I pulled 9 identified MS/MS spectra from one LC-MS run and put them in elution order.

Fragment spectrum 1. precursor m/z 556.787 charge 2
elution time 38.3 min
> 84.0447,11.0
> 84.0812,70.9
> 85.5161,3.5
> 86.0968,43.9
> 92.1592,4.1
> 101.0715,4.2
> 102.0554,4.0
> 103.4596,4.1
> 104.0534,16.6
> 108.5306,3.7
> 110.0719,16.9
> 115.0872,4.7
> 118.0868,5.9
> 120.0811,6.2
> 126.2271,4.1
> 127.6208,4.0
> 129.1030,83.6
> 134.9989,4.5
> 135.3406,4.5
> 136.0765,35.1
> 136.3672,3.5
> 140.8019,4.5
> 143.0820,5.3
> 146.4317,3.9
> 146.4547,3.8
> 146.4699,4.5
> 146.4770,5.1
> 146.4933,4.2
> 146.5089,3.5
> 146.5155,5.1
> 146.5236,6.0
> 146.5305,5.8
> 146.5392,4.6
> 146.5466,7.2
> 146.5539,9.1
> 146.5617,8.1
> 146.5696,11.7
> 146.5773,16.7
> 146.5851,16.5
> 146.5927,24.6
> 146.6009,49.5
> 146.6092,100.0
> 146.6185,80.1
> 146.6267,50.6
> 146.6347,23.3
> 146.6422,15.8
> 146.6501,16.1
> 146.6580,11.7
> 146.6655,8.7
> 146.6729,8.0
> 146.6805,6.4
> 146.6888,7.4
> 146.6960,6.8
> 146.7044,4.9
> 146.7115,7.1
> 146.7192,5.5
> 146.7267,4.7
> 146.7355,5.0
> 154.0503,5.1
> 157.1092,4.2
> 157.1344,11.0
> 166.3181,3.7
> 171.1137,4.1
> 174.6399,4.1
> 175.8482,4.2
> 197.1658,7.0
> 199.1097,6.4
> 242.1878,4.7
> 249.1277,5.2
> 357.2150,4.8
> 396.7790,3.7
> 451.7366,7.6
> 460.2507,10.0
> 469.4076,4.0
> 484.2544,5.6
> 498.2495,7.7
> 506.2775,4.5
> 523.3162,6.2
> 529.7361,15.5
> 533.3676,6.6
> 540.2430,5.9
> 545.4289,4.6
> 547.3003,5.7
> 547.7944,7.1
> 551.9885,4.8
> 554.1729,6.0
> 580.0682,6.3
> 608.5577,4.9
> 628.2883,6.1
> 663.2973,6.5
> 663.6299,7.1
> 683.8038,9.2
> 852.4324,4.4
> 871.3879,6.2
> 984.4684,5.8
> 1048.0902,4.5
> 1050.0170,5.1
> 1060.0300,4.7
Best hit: KIDKTDYMV (confidence 90%)
What each peak is: immonium K-NH3 at 84.0812 | immonium L/I at 86.0968 | immonium Y at 136.0765 | immonium M at 104.0534 | b8^2 at 498.2495 | y7 at 871.3879 | y1 at 118.0868 | y8 at 984.4684 | y2 at 249.1277 | b3 at 357.2150 | b2 at 242.1878

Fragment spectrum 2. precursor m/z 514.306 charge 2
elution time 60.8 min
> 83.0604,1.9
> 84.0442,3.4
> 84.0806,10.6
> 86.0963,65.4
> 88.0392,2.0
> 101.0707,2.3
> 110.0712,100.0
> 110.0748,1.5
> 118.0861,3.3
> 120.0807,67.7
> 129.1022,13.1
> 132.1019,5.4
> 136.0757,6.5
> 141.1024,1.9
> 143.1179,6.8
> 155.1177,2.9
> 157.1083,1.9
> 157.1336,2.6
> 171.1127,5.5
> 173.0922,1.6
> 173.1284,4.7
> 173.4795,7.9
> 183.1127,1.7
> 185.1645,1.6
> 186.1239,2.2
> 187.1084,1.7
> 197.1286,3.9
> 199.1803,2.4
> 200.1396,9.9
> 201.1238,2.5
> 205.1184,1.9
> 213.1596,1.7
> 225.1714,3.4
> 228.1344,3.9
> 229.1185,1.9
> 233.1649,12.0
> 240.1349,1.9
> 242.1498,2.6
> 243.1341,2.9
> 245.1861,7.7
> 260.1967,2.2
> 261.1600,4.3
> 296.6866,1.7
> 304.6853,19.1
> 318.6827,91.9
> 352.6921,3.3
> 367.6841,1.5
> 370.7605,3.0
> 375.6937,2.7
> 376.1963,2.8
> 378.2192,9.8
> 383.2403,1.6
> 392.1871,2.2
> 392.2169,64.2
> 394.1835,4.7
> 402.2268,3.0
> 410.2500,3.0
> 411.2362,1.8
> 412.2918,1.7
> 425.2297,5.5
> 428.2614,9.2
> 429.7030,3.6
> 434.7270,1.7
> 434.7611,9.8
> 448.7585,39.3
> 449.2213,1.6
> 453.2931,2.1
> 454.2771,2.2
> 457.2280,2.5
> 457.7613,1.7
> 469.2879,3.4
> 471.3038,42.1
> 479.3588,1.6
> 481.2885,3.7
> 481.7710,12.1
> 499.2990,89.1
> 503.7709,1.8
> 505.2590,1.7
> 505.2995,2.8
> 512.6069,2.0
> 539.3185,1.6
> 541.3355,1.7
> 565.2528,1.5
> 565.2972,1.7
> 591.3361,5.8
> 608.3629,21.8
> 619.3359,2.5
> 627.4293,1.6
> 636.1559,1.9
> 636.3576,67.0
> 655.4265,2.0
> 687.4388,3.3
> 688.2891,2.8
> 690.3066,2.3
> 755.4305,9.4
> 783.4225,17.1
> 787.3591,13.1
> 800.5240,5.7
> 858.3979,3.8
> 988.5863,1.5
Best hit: RLASAHFIL (confidence 98%)
What each peak is: immonium H at 110.0712 | b6^2 at 318.6827 | b5 at 499.2990 | immonium F at 120.0807 | b6 at 636.3576 | immonium L/I at 86.0963 | b7^2 at 392.2169 | a5 at 471.3038 | b8^2 at 448.7585 | a6 at 608.3629 | b7 at 783.4225 | int. FI-CO at 233.1649 | a7 at 755.4305 | b4 at 428.2614 | y2 at 245.1861 | y1 at 132.1019 | int. FI at 261.1600 | b5-H2O at 481.2885 | b4-H2O at 410.2500 | precursor-H2O^2 at 505.2995 | b6-NH3 at 619.3359 | b4-NH3 at 411.2362

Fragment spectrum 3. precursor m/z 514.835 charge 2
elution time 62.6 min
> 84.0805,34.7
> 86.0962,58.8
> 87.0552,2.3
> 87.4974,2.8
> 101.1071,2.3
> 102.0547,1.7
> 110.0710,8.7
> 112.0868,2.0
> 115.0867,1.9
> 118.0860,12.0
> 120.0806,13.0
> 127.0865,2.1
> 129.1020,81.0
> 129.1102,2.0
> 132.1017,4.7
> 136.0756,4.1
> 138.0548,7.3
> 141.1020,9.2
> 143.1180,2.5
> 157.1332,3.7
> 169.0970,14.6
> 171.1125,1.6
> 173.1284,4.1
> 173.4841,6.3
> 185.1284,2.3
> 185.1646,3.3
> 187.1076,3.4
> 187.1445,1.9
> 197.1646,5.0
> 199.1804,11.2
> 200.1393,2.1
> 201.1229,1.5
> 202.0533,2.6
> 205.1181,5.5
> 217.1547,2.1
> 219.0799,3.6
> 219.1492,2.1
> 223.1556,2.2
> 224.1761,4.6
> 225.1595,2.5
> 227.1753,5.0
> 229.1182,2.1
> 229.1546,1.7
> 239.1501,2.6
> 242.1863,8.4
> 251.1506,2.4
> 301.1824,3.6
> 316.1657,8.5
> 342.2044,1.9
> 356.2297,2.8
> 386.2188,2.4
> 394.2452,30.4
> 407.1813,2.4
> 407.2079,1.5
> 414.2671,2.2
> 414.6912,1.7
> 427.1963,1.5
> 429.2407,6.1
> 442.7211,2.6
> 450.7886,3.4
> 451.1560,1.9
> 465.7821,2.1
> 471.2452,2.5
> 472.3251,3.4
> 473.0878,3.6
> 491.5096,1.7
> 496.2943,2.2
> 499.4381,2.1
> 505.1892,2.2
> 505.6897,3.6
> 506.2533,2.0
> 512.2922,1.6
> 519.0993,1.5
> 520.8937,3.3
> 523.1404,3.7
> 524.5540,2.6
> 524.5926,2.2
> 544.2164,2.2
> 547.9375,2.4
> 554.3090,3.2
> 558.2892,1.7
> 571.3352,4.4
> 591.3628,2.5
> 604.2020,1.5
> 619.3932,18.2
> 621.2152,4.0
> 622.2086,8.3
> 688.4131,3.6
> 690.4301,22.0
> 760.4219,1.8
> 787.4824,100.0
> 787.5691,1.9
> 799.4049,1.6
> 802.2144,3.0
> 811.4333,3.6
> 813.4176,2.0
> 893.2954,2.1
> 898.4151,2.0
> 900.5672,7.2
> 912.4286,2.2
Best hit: KLPAFVRVV (confidence 99%)
What each peak is: y7 at 787.4824 | immonium L/I at 86.0962 | immonium K-NH3 at 84.0805 | y7^2 at 394.2452 | y6 at 690.4301 | y5 at 619.3932 | int. PA at 169.0970 | immonium F at 120.0806 | y1 at 118.0860 | int. PA-CO at 141.1020 | int. PAF at 316.1657 | b2 at 242.1863 | y8 at 900.5672 | b2-H2O at 224.1761 | int. PAFVR at 571.3352 | y4 at 472.3251 | y8^2 at 450.7886 | y3-NH3 at 356.2297 | b2-NH3 at 225.1595 | a1 at 101.1071 | y2 at 217.1547 | immonium R-NH3 at 112.0868

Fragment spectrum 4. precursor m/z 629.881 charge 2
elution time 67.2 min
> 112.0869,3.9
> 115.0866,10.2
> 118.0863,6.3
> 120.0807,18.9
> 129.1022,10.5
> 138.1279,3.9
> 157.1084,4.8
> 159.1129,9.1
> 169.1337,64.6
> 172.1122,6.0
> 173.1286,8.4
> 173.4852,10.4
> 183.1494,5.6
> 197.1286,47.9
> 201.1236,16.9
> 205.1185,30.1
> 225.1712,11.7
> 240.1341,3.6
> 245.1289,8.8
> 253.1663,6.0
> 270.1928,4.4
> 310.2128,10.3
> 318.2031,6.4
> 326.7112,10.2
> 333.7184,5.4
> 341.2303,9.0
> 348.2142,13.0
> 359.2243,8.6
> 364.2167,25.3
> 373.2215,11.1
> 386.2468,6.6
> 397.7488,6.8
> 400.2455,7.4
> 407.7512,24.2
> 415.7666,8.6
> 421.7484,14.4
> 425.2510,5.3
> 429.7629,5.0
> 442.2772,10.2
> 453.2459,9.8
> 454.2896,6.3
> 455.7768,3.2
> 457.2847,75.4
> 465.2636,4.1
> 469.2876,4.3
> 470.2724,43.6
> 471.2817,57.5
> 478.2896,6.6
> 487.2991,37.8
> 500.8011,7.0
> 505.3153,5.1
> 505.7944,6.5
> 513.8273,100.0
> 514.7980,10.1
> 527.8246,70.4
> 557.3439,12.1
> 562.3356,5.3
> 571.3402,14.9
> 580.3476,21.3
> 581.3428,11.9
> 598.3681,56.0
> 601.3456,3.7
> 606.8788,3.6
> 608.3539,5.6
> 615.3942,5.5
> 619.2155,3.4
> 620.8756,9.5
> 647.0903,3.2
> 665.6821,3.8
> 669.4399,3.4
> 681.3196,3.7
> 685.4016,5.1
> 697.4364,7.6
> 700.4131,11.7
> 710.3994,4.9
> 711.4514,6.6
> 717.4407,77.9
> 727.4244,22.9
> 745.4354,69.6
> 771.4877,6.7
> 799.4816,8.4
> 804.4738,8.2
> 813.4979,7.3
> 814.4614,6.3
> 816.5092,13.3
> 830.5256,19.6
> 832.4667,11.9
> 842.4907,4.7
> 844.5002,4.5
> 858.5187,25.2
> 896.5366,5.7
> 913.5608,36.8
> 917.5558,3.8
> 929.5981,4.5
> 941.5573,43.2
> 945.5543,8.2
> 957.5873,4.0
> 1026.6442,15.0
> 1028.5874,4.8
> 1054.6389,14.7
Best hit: RLAEKFPVISV (confidence 99%)
What each peak is: a6 at 717.4407 | int. FPVI at 457.2847 | b9^2 at 527.8246 | b6 at 745.4354 | b8^2 at 471.2817 | b5 at 598.3681 | b4 at 470.2724 | b8 at 941.5573 | a8 at 913.5608 | y2 at 205.1185 | b6-H2O^2 at 364.2167 | b6-H2O at 727.4244 | immonium F at 120.0807 | a9 at 1026.6442 | b10^2 at 571.3402 | b9 at 1054.6389 | b7^2 at 421.7484 | b5-NH3 at 581.3428 | b6^2 at 373.2215 | int. PVI at 310.2128 | a4 at 442.2772 | b4-NH3 at 453.2459 | precursor-H2O^2 at 620.8756 | b3 at 341.2303 | y3 at 318.2031 | y1 at 118.0863 | b2-NH3 at 253.1663 | b10-H2O^2 at 562.3356 | b7 at 842.4907 | b2 at 270.1928 | immonium R-NH3 at 112.0869

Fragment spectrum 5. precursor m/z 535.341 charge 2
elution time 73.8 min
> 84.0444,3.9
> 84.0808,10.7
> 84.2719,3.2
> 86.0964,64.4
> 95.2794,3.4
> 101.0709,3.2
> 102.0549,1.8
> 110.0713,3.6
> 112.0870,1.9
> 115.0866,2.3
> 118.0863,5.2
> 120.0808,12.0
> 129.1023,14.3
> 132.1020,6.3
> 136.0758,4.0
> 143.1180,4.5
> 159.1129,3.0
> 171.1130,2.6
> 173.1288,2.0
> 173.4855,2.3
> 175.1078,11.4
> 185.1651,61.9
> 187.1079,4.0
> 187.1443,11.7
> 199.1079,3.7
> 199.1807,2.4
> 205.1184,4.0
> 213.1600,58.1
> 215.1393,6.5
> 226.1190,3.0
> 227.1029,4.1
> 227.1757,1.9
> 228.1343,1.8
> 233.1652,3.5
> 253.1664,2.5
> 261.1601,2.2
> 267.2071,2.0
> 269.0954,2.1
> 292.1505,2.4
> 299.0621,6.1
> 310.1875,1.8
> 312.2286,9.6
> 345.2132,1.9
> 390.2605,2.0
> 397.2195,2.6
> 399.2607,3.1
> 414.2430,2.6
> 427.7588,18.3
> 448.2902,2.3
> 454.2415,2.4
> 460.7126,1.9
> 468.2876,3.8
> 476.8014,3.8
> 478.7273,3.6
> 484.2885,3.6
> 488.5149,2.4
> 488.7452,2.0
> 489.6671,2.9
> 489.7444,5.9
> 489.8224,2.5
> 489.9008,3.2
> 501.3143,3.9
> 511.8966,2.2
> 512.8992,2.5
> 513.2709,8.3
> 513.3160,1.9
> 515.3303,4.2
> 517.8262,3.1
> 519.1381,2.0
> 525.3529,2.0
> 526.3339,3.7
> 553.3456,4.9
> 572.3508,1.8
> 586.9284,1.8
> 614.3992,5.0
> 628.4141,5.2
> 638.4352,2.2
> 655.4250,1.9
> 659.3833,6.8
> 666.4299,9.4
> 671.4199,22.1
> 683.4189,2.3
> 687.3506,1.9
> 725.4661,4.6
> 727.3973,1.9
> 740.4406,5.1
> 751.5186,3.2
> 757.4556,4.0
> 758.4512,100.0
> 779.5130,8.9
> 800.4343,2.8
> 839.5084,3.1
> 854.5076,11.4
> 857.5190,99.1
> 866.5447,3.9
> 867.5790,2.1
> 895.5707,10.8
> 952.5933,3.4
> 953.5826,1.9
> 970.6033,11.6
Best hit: VLVSGLRGLGV (confidence 99%)
What each peak is: y8 at 758.4512 | y9 at 857.5190 | immonium L/I at 86.0964 | a2 at 185.1651 | b2 at 213.1600 | y7 at 671.4199 | y10 at 970.6033 | y2 at 175.1078 | b9 at 895.5707 | b3 at 312.2286 | y1 at 118.0863 | y8-H2O at 740.4406 | y6 at 614.3992 | b7 at 725.4661 | int. GL-CO at 143.1180 | int. VS at 187.1079 | y5 at 501.3143 | b10-NH3^2 at 468.2876 | b10^2 at 476.8014 | precursor-H2O^2 at 526.3339 | y5-NH3 at 484.2885 | b10 at 952.5933 | y9-H2O at 839.5084 | b4 at 399.2607 | int. VS-CO at 159.1129 | int. SGLR at 414.2430 | int. GL at 171.1130 | b9^2 at 448.2902 | a9 at 867.5790 | immonium R-NH3 at 112.0870 | y10-NH3 at 953.5826 | y4 at 345.2132 | int. GLG at 228.1343

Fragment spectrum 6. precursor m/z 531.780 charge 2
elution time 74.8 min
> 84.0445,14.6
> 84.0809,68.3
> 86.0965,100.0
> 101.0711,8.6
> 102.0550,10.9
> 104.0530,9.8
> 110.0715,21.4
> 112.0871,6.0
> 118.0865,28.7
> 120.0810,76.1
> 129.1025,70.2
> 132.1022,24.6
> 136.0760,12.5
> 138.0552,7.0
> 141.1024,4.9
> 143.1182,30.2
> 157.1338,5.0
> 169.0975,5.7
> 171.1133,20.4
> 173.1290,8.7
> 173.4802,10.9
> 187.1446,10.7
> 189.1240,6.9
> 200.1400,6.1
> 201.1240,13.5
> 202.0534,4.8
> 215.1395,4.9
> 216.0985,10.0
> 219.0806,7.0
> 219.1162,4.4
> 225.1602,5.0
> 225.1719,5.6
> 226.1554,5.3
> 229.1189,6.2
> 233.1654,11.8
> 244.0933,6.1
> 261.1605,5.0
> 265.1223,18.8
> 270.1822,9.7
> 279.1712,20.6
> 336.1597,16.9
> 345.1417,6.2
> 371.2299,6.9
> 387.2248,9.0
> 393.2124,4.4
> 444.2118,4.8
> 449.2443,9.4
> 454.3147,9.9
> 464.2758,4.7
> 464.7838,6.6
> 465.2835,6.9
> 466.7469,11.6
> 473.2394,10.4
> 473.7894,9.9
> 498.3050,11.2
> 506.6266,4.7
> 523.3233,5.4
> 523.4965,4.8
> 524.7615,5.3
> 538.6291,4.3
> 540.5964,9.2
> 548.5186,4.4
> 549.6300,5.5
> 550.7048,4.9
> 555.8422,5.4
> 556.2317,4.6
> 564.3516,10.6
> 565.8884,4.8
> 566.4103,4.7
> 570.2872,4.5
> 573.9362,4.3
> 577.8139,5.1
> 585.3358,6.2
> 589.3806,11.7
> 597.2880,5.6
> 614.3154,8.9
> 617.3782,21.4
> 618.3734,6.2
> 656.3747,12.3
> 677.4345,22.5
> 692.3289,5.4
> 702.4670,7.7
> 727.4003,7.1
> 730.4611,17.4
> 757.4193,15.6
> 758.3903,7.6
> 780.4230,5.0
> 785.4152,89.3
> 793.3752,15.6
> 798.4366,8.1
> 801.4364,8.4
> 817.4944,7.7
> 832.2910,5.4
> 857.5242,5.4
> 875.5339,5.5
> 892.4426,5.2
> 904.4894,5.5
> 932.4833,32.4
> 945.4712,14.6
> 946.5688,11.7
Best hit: GLVTNEIAM(ox)V (confidence 99%)
What each peak is: immonium L/I at 86.0965 | a2 at 143.1182 | y1 at 118.0865 | b2 at 171.1133 | y2 at 265.1223 | y3 at 336.1597 | y7 at 793.3752 | b9 at 945.4712 | immonium E-H2O at 84.0445 | y2-CH4SO at 201.1240 | immonium E at 102.0550 | immonium M at 104.0530 | b3 at 270.1822 | y4 at 449.2443 | b6 at 614.3154 | b8 at 798.4366 | b7 at 727.4003 | b4 at 371.2299 | int. TNE at 345.1417 | b6-NH3 at 597.2880 | y6 at 692.3289 | y8 at 892.4426 | b8-H2O at 780.4230 | int. VTNE at 444.2118
Probably mixed in: RILDSAEFI (2+), giving y1 at 132.1022 | y2 at 279.1712 | b4 at 498.3050 | b5 at 585.3358 | b6 at 656.3747 | b7 at 785.4152 | b8 at 932.4833

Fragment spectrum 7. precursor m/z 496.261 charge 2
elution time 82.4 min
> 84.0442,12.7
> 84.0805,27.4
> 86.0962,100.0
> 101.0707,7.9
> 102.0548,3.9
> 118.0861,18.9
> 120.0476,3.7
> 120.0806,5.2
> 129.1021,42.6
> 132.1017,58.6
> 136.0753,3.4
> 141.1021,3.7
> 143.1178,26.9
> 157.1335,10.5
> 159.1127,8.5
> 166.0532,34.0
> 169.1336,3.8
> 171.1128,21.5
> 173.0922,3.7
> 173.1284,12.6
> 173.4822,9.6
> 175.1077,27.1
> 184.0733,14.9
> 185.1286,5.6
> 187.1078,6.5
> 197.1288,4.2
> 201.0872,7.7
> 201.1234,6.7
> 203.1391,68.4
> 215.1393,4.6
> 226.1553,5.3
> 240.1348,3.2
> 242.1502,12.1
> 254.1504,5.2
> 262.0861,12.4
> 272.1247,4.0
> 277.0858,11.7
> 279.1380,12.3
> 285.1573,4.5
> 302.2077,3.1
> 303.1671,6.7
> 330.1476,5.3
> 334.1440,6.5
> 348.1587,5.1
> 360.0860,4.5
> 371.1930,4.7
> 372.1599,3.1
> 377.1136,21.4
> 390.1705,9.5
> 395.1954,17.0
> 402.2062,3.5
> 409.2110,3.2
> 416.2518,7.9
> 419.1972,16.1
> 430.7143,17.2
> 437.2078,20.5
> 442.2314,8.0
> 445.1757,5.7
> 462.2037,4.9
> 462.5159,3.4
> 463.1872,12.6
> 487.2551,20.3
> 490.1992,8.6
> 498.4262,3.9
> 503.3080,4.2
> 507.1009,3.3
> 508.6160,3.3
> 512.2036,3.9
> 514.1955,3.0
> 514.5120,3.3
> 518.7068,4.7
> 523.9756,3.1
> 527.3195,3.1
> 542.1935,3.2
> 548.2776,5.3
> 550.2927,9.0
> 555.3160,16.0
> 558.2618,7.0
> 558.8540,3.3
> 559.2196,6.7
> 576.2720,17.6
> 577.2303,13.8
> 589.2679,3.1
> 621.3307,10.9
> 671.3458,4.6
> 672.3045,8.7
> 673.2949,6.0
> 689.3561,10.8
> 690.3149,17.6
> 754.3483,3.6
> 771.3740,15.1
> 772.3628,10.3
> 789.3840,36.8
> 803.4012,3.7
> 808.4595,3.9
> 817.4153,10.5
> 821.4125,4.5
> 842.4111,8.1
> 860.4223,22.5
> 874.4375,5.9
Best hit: GLAEALGTLM(ox) (confidence 98%)
What each peak is: immonium L/I at 86.0962 | y1 at 166.0532 | a2 at 143.1178 | b2 at 171.1128 | y4 at 437.2078 | precursor-H2O^2 at 487.2551 | y4-H2O at 419.1972 | b6 at 555.3160 | immonium E-H2O at 84.0442 | y2 at 279.1380 | b3 at 242.1502 | y6 at 621.3307 | y5 at 550.2927 | b5 at 442.2314 | b4 at 371.1930 | y2-CH4SO at 215.1393 | y8 at 821.4125 | int. AEA at 272.1247 | b9-H2O at 808.4595 | immonium E at 102.0548 | y8-H2O at 803.4012 | a6 at 527.3195
Probably mixed in: SIM(ox)NDLVAL (2+), giving y1 at 132.1017 | b2 at 201.1234 | y2 at 203.1391 | y3 at 302.2077 | b3 at 348.1587 | b4 at 462.2037 | b5 at 577.2303 | b6 at 690.3149 | b7 at 789.3840 | b8 at 860.4223

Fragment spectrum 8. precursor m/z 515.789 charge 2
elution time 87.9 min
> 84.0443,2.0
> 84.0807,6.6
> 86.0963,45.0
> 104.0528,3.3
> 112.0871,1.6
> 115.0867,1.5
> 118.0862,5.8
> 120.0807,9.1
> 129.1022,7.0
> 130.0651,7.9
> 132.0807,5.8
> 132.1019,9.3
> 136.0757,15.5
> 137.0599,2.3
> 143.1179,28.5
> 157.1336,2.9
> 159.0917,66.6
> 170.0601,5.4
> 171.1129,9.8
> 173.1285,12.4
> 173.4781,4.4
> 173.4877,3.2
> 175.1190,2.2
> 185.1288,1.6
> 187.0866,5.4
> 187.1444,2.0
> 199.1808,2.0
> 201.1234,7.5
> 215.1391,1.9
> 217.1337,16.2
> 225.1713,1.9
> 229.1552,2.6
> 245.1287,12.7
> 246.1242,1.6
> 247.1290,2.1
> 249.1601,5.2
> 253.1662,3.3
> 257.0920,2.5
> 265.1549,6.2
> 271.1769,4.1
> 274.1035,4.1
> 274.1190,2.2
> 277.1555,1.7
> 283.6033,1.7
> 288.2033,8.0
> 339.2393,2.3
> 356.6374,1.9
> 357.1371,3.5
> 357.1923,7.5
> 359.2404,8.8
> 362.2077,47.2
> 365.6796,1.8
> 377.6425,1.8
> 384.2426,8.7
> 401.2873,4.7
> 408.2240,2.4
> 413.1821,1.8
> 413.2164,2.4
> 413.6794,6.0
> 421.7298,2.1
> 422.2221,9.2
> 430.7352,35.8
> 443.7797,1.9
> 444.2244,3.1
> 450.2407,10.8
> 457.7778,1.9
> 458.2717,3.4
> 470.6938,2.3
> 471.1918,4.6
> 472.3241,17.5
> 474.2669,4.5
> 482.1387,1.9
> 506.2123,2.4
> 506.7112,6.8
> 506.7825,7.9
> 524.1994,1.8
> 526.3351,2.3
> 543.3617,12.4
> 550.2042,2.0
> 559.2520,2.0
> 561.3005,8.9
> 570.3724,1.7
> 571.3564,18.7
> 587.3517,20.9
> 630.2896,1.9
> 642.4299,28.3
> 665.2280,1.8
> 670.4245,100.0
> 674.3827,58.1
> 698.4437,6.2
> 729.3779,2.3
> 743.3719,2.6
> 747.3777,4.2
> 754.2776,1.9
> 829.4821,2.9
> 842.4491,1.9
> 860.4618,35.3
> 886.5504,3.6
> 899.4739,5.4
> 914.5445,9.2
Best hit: GLWSDALRI (confidence 99%)
What each peak is: immonium W at 159.0917 | y6 at 674.3827 | immonium L/I at 86.0963 | y7^2 at 430.7352 | y7 at 860.4618 | a2 at 143.1179 | y5 at 587.3517 | y4 at 472.3241 | b8^2 at 450.2407 | b2 at 171.1129 | y1 at 132.1019 | y7-NH3^2 at 422.2221 | y2 at 288.2033 | precursor-H2O^2 at 506.7825 | b3 at 357.1923 | b8 at 899.4739 | y3 at 401.2873 | y2-NH3 at 271.1769 | int. SDA at 274.1035 | b4 at 444.2244 | int. AL-CO at 157.1336 | b7 at 743.3719 | int. WS at 274.1190 | y7-H2O^2 at 421.7298 | b5 at 559.2520 | y7-H2O at 842.4491 | b6 at 630.2896 | int. AL at 185.1288 | immonium R-NH3 at 112.0871 | int. WS-CO at 246.1242
Probably mixed in: RLTSLVPFV (2+), giving y1 at 118.0862 | y2 at 265.1549 | y3 at 362.2077 | b4 at 458.2717 | b5 at 571.3564 | b6 at 670.4245 | b8 at 914.5445

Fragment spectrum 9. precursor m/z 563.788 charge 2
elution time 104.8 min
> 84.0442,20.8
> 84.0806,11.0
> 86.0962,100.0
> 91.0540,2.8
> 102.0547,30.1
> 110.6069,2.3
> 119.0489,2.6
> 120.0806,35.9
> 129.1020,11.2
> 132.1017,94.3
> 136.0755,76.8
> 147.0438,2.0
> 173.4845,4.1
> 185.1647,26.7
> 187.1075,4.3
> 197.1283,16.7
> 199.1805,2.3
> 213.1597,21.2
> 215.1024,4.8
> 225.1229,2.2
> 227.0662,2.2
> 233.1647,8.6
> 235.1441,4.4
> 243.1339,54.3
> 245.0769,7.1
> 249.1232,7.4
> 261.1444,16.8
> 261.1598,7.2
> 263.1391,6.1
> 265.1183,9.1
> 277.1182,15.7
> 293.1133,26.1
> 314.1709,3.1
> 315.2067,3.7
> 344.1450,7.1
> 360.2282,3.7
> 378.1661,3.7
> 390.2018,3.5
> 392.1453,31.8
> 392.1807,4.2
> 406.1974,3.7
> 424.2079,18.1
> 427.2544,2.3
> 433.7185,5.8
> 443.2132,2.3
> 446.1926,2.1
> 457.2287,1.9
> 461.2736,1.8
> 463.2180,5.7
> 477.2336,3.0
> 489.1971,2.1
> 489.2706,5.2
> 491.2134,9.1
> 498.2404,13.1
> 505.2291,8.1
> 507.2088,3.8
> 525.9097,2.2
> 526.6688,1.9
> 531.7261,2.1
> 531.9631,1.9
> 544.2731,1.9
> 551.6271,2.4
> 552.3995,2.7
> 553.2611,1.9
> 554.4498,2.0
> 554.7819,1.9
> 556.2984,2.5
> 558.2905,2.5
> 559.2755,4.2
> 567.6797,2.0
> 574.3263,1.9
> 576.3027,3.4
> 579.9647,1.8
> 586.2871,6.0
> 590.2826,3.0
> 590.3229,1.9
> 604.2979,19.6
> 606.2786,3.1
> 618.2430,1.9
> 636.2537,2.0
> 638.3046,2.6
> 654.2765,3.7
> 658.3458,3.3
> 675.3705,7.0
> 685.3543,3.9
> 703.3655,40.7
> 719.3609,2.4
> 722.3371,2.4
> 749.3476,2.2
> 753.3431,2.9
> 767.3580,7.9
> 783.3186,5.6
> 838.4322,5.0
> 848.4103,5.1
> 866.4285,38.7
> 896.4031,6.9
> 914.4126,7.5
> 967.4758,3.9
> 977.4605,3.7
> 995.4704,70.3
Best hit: VLFEDVYEL (confidence 99%)
What each peak is: immonium L/I at 86.0962 | y1 at 132.1017 | immonium Y at 136.0755 | b8 at 995.4704 | y2-H2O at 243.1339 | b6 at 703.3655 | b7 at 866.4285 | immonium F at 120.0806 | int. FED at 392.1453 | immonium E at 102.0547 | a2 at 185.1647 | int. YE at 293.1133 | b2 at 213.1597 | immonium E-H2O at 84.0442 | b5 at 604.2979 | y3 at 424.2079 | y2 at 261.1444 | int. FE at 277.1182 | int. FEDV at 491.2134 | int. YE-CO at 265.1183 | int. LF-CO at 233.1647 | int. LFED at 505.2291 | y7 at 914.4126 | int. FE-CO at 249.1232 | int. LF at 261.1598 | int. EDV at 344.1450 | int. ED at 245.0769 | a6 at 675.3705 | y7-H2O at 896.4031 | int. VY at 263.1391 | b5-H2O at 586.2871 | b4 at 489.2706 | a7 at 838.4322 | int. DV at 215.1024 | int. VY-CO at 235.1441 | int. DV-CO at 187.1075 | int. VYE at 392.1807 | a8 at 967.4758 | b6-H2O at 685.3543 | int. EDVY at 507.2088 | b8-H2O at 977.4605 | int. DVY at 378.1661 | b3 at 360.2282 | y3-H2O at 406.1974 | int. LFE at 390.2018 | a5 at 576.3027 | y5 at 638.3046 | int. ED-H2O at 227.0662 | precursor-H2O^2 at 554.7819 | a4 at 461.2736

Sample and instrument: Sample from Homo sapiens. The sample: run type: fraction series; strain: SK-N-MC expressing HLA-A*02:01; material: cells; health: Ewing sarcoma; treatment: interferon gamma; dose: 100 IU/mL; time: 24 h; extract: HLA class I peptides (bb7.2 immunoprecipitation); fraction: 5. The samples were not digested with a protease. The spectra come from Orbitrap Fusion, and fragmentation was by HCD.